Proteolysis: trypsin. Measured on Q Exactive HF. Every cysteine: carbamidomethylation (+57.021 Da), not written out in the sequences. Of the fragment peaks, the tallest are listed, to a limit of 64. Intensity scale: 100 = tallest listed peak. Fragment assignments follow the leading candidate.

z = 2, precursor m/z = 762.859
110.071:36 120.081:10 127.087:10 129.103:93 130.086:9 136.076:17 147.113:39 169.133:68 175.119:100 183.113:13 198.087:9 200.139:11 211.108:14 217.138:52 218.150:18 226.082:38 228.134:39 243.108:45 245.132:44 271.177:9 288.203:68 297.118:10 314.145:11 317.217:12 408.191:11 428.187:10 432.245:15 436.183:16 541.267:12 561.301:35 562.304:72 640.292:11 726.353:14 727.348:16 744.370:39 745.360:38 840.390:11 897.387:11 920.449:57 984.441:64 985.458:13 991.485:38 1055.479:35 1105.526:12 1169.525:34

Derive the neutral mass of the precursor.
The m/z less the proton mass (1.00728), all multiplied by 2, is 1523.703 Da.

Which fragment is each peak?
  120.081 Imm-F
  129.103 y1-H2O
  130.086 y1-NH3
  147.113 y1
  200.139 a2
  211.108 b2-NH3
  218.150 y2
  228.134 b2
  243.108 int NAG
  314.145 int QNA
  317.217 y3
  428.187 int NQNA
  432.245 y4
  541.267 b5
  640.292 y12-H2O++
  726.353 y6
  840.390 y7
  920.449 y9-CH4SO
  984.441 y9
  991.485 y10-CH4SO
  1055.479 y10
  1105.526 y11-CH4SO
  1169.525 y11

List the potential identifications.
LNQNAGSNFM(ox)DVAK
ID confidence: high, 99%
Next best: n/a

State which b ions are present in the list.
b2 and b5.

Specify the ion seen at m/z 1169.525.
You are looking at y11 at m/z 1169.525, which corresponds to the last 11 residues (NAGSNFMDVAK), charge 1+.